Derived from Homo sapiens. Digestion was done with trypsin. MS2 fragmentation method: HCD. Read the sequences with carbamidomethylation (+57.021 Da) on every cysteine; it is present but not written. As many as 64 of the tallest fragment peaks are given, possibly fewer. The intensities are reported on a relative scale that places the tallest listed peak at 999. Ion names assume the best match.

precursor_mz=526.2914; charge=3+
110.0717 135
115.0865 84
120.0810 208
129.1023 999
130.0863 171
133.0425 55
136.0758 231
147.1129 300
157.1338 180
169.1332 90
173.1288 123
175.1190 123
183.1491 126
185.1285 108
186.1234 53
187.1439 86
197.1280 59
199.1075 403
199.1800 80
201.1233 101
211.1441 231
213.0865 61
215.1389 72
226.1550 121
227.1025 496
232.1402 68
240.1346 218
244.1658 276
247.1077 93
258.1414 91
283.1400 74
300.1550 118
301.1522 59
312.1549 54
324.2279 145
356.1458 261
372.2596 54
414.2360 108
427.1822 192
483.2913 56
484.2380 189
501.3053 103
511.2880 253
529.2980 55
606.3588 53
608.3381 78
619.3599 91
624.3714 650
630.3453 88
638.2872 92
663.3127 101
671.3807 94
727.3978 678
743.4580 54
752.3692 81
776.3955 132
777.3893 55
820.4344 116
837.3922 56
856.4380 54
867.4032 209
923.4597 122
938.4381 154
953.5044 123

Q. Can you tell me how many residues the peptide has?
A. The peptide is 14 residues long.

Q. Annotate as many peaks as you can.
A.
* 147.1129 = y(1)
* 244.1658 = y(2)
* 372.2596 = y(3)
* 501.3053 = y(4)
* 630.3453 = y(5)
* 727.3978 = y(6)
* 856.4380 = y(7)
* 301.1522 = b(3)
* 511.2880 = b(5)
* 624.3714 = b(6)
* 129.1023 = y(1)-18
* 130.0863 = y(1)-17
* 226.1550 = y(2)-18
* 483.2913 = y(4)-18
* 283.1400 = b(3)-18
* 606.3588 = b(6)-18
* 324.2279 = int. PLL
* 356.1458 = int. EPE
* 484.2380 = int. PEEK

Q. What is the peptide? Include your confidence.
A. DGKPLLPEPEEKPK
Match confidence: firm
Alternatives: n/a

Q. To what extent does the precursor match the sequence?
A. The m/z should be 526.2909 in theory, so the error is +1.0 ppm.

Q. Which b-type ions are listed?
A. b3, b5 and b6.

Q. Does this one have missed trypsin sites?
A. No missed sites.

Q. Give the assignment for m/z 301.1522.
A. It is b(3) at m/z 301.1522: the first 3 residues (DGK), charge 1+.